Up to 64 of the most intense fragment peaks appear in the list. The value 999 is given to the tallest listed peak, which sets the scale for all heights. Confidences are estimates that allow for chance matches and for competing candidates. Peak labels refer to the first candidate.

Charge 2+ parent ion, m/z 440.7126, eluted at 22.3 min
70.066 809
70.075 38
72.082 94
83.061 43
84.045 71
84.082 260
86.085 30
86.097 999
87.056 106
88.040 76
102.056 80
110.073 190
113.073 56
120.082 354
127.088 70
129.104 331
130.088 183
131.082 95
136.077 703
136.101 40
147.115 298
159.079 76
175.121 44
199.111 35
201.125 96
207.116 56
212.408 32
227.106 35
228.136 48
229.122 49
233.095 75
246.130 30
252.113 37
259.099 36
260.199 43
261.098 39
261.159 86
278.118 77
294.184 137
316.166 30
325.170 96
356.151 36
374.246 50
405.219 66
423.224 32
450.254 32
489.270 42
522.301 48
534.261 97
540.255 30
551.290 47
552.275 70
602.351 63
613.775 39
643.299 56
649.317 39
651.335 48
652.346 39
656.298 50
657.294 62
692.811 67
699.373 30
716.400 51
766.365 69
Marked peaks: 147.115 is y1, 294.184 is y2, 423.224 is y3, 522.301 is y4, 651.335 is y5, 766.365 is y6, 129.104 is y1-H2O, 130.088 is y1-NH3, 405.219 is y3-H2O, 87.056 is a2, 72.082 is imm. V, 84.045 is imm. E-H2O, 84.082 is imm. K-NH3, 88.040 is imm. D, 102.056 is imm. E, 120.082 is imm. F
Leading candidate: GGDEVEFK
Certainty: firm
Other contenders: none in contention
Mods: none; Elemental formula: C38H57N9O15; Calculated monoisotopic mass: 879.3974 Da; Mass error: +15.0 ppm; Bond coverage: 6 of 7; Source protein: Beta-hexosaminidase subunit beta (HEXB, P07686); Residues: 352-359; Taxon: Homo sapiens; Observed mass: 879.411 Da; Specificity: one end was not made by the enzyme

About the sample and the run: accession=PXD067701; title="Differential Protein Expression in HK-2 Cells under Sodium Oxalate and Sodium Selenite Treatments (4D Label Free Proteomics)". The specimen is from Homo sapiens. Proteolysis: trypsin. Fragment spectra were generated by HCD and measured on Q Exactive.